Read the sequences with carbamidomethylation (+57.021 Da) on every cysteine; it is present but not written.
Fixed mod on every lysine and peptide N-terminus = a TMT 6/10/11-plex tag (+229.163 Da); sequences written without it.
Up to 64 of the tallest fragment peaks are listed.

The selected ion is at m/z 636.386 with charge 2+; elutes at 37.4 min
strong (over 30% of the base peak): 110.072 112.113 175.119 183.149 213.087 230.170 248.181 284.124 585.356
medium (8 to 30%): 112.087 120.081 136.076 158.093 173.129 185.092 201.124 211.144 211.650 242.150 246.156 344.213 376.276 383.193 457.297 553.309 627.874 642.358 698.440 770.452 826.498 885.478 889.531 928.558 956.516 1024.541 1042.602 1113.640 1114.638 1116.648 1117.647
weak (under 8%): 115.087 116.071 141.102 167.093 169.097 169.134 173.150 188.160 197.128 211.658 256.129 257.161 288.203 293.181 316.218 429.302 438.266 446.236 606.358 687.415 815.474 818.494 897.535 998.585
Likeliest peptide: NLQIQATVR
Confidence: firm
Calculated mass: 1270.7560 Da
Intensity explained: 30%
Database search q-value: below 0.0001
Protein: DUF3352 domain-containing protein (Synpcc7942_0614, Q31QM3)
Position in protein: 441-449
Observed mass: 1270.757 Da
Order not shown by the fragments: none
Annotated peaks:
m/z 112.087: imm(R-NH3)
m/z 158.093: y1-NH3
m/z 175.119: y1
m/z 230.170: cleaved tag
m/z 257.161: y2-NH3
m/z 316.218: a1
m/z 344.213: b1
m/z 429.302: a2
m/z 457.297: b2
m/z 585.356: b3
m/z 627.874: precursor-NH3^2
m/z 687.415: y6
m/z 698.440: b4
m/z 815.474: y7
m/z 826.498: b5
m/z 897.535: b6
m/z 928.558: y8
m/z 998.585: b7

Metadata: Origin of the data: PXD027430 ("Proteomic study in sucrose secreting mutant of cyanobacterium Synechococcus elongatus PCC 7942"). Species: Synechococcus elongatus PCC 7942 = FACHB-805. Conditions of this sample: strain: PCC 7942. Peptides were generated by digestion with trypsin. The measurements were made on Q Exactive HF.